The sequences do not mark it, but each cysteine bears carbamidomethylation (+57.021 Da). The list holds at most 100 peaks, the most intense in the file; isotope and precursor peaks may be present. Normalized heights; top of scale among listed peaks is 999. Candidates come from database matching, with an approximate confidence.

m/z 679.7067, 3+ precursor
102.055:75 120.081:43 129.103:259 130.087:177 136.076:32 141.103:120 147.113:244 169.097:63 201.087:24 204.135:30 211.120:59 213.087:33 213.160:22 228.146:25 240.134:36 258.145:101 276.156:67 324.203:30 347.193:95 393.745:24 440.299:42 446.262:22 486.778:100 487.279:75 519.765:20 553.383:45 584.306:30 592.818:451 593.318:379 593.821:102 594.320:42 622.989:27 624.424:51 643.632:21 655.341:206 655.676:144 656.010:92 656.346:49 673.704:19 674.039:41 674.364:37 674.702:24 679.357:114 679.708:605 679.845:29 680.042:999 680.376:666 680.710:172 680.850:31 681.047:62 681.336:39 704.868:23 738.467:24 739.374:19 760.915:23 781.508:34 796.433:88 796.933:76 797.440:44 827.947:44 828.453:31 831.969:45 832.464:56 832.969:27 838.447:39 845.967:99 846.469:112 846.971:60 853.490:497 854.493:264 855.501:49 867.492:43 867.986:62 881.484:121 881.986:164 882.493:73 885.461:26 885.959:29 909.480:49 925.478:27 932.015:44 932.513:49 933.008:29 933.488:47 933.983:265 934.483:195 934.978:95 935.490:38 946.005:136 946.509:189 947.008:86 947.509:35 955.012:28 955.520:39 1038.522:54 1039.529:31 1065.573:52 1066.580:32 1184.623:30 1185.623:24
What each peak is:
147.11,y1 +K
276.16,y2 +E
347.19,y3 +A
446.26,y4 +V
393.75,y7(2+) +RLA
486.78,y9(2+) +AD
1184.62,y11 +PD
592.82,y11(2+)
228.15,b2 +AR
440.30,b4 +IV
553.38,b5 +L
624.42,b6 +A
738.47,b7 +N
853.49,b8 +D
1065.57,b10 +PD
760.92,b14(2+)
796.43,b15(2+) +A
845.97,b16(2+) +V
881.48,b17(2+) +A
946.01,b18(2+) +E
129.10,y1-H2O
130.09,y1-NH3
258.15,y2-H2O
955.52,y9-NH3
584.31,y11-NH3(2+)
211.12,b2-NH3
324.20,b3-NH3
673.70,p-H2O(3+)
674.04,p-NH3(3+)
679.71,p(3+)
201.09,int(AE)
213.09,int(DP)
213.16,int(IV)
102.06,imm. E
487.28,y9(2+) 13C
593.32,y11(2+) 13C
593.82,y11(2+) 13C2
594.32,y11(2+) 13C3
680.04,p(3+) 13C
680.38,p(3+) 13C2
680.71,p(3+) 13C3
796.93,b15(2+) 13C
797.44,b15(2+) 13C2
846.47,b16(2+) 13C
846.97,b16(2+) 13C2
854.49,b8 13C
855.50,b8 13C2
881.99,b17(2+) 13C
882.49,b17(2+) 13C2
946.51,b18(2+) 13C
947.01,b18(2+) 13C2
947.51,b18(2+) 13C3
1066.58,b10 13C
1185.62,y11 13C
Possible peptides:
1. ARIVLANDPDADRLAVAEK: 99%
Modifications: none
Molecular formula: C87H149N27O29
Theoretical neutral mass: 2036.1015 Da
Precursor mass error: -1.6 ppm
Share of listed intensity explained: 74%
Bonds covered: 13 of 18
Protein match: Phosphopentomutase (PGM2, Q96G03)
Taxon: Homo sapiens
Precursor neutral mass: 2036.098 Da

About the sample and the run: Source organism: Homo sapiens. Experimental condition: material: cells; extract: HLA class I bound peptides (immunoprecipitation); fraction: SCX fraction 2. MS2 fragmentation method: HCD.